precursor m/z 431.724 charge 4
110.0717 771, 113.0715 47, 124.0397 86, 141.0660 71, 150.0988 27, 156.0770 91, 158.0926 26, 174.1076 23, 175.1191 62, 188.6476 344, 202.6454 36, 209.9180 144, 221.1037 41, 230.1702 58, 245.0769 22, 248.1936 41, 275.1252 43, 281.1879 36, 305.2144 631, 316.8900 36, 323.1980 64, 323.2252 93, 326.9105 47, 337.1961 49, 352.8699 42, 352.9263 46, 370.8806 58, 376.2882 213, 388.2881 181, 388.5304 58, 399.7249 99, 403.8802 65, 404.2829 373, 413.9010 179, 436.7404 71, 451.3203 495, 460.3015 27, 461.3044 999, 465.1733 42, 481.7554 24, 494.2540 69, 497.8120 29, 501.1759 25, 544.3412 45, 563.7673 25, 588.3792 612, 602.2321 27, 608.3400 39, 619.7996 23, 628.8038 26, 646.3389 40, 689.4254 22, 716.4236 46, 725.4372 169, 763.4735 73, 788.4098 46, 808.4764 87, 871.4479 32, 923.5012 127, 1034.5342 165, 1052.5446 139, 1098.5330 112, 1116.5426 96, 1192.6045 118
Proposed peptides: {"(+304.21)-VGM(+15.99)EDM(+15.99)HHK(+304.21)": "secure"}
Theoretical neutral mass: 1722.8679 Da
Cleavages seen: 8 of 8
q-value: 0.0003
Protein match: Tubulointerstitial nephritis antigen-like (TINAGL1, A0A9F2NG98)
Position in protein: 456-464
Observed mass: 1722.867 Da
Residues whose order the peaks leave open: none
Assignments: y(1) = 451.3203 | y(2) = 588.3792 | y(3) = 725.4372 | y(4)^2 = 436.7404 | y(5)^2 = 494.2540 | y(6) = 1116.5426 | b(1) = 404.2829 | b(2) = 461.3044 | b(3) = 608.3400 | y(4)-64 = 808.4764 | y(5)-64 = 923.5012 | y(6)-64 = 1052.5446 | y(6)-18 = 1098.5330 | b(3)-64 = 544.3412 | b(5)-64 = 788.4098 | a(1) = 376.2882 | internal-ED = 245.0769 | internal-HH = 275.1252 | immonium H = 110.0717 | whole tag = 305.2144

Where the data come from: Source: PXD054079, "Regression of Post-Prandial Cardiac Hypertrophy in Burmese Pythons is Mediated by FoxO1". The sample is from Python bivittatus. Protease: trypsin. Which instrument? Q Exactive HF-X. Processing: isotope clusters collapsed and converted to charge 1; other peaks left as measured.